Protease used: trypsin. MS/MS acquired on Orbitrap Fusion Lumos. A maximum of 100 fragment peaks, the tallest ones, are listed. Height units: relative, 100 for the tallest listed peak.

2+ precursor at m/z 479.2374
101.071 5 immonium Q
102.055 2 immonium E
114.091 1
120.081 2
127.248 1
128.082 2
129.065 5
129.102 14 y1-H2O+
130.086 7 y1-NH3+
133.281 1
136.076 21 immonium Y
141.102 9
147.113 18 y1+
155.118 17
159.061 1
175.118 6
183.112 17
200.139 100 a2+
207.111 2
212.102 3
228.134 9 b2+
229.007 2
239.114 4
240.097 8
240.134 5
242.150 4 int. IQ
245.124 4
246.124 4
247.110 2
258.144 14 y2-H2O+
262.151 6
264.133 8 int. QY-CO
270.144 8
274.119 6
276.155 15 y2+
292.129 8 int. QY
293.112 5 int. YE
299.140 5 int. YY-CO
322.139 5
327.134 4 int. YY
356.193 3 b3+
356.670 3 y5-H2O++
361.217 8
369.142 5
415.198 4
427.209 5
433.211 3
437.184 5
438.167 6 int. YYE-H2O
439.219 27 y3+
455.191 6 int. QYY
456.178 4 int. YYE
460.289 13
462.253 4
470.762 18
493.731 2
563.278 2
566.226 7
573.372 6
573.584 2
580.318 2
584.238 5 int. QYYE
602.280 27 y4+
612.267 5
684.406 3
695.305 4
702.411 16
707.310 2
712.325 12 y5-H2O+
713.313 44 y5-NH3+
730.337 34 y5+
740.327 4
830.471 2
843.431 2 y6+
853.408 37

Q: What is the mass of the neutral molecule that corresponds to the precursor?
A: Computed: 956.460 Da. Method: (m/z − 1.00728) × 2.

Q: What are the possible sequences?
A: NIQYYEK
Reliability: confident
Lower-ranked matches: nothing close

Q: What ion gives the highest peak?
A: m/z 200.139 = a2+; the first 2 residues (NI), charge 1+, minus CO.

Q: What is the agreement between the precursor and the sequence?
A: That is an error of -0.1 ppm, since the calculated m/z is 479.2374.

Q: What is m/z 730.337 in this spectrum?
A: m/z 730.337 represents y5+, namely the last 5 residues (QYYEK), charge 1+.